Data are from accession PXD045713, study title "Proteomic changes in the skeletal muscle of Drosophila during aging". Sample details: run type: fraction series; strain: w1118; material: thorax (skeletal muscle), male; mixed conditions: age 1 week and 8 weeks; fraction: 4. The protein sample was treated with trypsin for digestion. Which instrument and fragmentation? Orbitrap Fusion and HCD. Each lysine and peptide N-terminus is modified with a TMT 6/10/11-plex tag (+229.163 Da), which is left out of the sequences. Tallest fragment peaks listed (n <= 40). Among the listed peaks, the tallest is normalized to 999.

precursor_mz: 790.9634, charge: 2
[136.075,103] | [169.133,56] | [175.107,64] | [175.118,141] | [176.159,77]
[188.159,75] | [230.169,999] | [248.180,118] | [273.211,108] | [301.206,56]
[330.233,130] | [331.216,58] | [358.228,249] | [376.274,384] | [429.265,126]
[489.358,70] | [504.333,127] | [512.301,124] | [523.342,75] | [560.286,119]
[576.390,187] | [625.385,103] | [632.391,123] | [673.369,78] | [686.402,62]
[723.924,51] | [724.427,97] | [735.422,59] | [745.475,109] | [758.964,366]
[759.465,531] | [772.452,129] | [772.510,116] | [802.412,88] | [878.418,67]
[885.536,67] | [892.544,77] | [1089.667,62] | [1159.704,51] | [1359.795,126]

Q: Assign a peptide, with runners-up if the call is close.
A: QAM[+15.9949]LFLQQK
Posterior probability: 0.99

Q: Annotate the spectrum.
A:
376.274	y(1)
504.333	y(2)
632.391	y(3)
745.475	y(4)
892.544	y(5)
358.228	b(1)
429.265	b(2)
1159.704	y(8)-CH4SO
512.301	b(3)-CH4SO
625.385	b(4)-CH4SO
772.452	b(5)-CH4SO
885.536	b(6)-CH4SO
330.233	a(1)
758.964	prec-CH4SO²⁺
230.169	cleaved tag
759.465	prec-CH4SO²⁺ isotope

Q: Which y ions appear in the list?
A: y1, y2, y3, y4 and y5.

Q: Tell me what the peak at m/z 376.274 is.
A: The peak at m/z 376.274 is y(1): the last residue (K), charge 1+.

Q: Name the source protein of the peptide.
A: Endoribonuclease Arlr (Arlr, Q9VZ49), residues 429 to 437.

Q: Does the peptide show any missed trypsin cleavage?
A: Count: 0.